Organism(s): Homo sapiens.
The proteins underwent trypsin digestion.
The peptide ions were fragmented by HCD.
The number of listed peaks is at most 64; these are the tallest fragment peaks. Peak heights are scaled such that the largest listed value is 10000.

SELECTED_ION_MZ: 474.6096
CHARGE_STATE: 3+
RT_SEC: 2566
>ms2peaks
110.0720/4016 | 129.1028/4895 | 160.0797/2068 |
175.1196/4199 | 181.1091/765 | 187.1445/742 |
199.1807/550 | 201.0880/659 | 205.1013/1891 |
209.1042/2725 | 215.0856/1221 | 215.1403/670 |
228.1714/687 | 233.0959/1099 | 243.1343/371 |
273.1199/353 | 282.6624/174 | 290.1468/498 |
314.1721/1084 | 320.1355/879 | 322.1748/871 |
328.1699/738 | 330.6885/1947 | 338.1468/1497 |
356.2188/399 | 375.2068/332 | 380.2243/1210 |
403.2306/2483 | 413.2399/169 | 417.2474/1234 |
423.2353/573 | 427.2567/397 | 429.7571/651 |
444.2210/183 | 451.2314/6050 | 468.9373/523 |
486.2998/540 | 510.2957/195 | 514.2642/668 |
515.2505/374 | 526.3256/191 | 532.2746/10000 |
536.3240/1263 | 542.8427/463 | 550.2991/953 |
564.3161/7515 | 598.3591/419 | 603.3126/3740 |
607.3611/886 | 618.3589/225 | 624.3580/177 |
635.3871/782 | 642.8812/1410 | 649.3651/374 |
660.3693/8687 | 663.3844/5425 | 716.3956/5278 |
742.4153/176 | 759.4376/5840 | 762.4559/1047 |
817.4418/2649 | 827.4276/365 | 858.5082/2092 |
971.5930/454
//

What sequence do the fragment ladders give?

The precursor's neutral mass is 1420.807 Da, given m/z 474.6096 and charge 3+.

Take water plus a proton (19.018) as the start and read the y series from the C-terminus:
y1 175.1196: +156.1018 = R
y2 290.1468: +115.0272 = D
y3 403.2306: +113.0838 = L/I
y4 532.2746: +129.0440 = E
y5 660.3693: +128.0947 = K
y6 759.4376: +99.0683 = V
y7 858.5082: +99.0706 = V
y8 971.5930: +113.0848 = L/I
Difference between MH+ and the last y ion: 450.22 = a gap of unknown composition

We read the b series from the N-terminus, starting from a proton (1.007):
b2 209.1042: +208.0969 = a gap that could be A + H
b3 338.1468: +129.0426 = E
b4 451.2314: +113.0846 = L/I
b5 564.3161: +113.0847 = L/I
b6 663.3844: +99.0683 = V
b7 762.4559: +99.0715 = V

So far the sequence reads <gap 208.0969>ELLVVKELDR, with masses in place of the unread parts. Mass does not tell L from I, so L stands for either.

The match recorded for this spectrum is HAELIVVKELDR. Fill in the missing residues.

HA weighs 208.096, for the gap of 208.0969.
Total: 1420.804 Da calculated, 1420.807 Da from the precursor.

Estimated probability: 99%
Explained peaks: H immonium 110.07, y1 175.12, a2 181.11, int(AE) 201.09, b2 209.10, int(EL-CO) 215.14, int(VK) 228.17, int(EL) 243.13, y2-NH3 273.12, b5 2+ 282.66, y2 290.15, int(AEL) 314.17, b3-H2O 320.14, y5-NH3 2+ 322.17, y5 2+ 330.69, b3 338.15, int(ELI) 356.22, y6 2+ 380.22, y3 403.23, a4 423.24, int(AELI) 427.26, y7 2+ 429.76, b4 451.23, precursor-NH3 3+ 468.94, y8 2+ 486.30, b9 2+ 510.30, y4-H2O 514.26, y4-NH3 515.25, y4 532.27, a5 536.32, y9 2+ 542.84, b5 564.32, y10-H2O 2+ 598.36, y10 2+ 607.36, b11 2+ 624.36, a6 635.39, y11 2+ 642.88, y5 660.37, b6 663.38, y6-NH3 742.42, y6 759.44, b7 762.46, y7 858.51, y8 971.59